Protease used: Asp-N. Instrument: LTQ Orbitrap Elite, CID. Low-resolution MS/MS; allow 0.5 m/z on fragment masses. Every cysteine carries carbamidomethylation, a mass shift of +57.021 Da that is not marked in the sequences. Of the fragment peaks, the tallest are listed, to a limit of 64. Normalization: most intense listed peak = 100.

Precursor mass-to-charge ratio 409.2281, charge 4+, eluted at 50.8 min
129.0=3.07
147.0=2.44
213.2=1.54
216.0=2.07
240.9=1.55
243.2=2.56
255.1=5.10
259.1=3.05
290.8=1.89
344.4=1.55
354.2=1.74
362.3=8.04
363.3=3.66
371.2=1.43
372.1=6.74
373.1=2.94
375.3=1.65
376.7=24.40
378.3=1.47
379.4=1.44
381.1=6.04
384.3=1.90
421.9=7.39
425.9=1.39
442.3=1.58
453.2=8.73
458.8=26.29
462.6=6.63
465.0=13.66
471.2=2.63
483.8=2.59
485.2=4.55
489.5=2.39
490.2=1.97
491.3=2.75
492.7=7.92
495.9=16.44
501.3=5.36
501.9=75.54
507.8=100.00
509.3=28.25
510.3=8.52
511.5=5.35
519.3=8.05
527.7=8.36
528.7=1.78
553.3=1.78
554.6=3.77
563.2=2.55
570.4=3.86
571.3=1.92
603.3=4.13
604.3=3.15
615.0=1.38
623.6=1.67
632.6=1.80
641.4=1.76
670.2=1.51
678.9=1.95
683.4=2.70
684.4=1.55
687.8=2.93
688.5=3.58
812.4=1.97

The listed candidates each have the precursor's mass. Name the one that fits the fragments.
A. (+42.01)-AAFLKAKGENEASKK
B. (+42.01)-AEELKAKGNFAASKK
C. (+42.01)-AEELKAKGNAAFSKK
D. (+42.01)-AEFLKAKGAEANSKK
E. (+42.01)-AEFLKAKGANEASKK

Pick C, (+42.01)-AEELKAKGNAAFSKK. Matched b and y ions by option: 6 for A, 14 for B, 18 for C, 8 for D and 7 for E.

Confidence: 0.99
Explained peaks:
147.0 → y1
362.3 → y3
509.3 → y4
465.0 → y13^3
507.8 → y14^3
243.2 → b2
372.1 → b3
485.2 → b4
527.7 → b10^2
491.3 → y4-H2O
458.8 → y13-H2O^3
510.3 → y4+i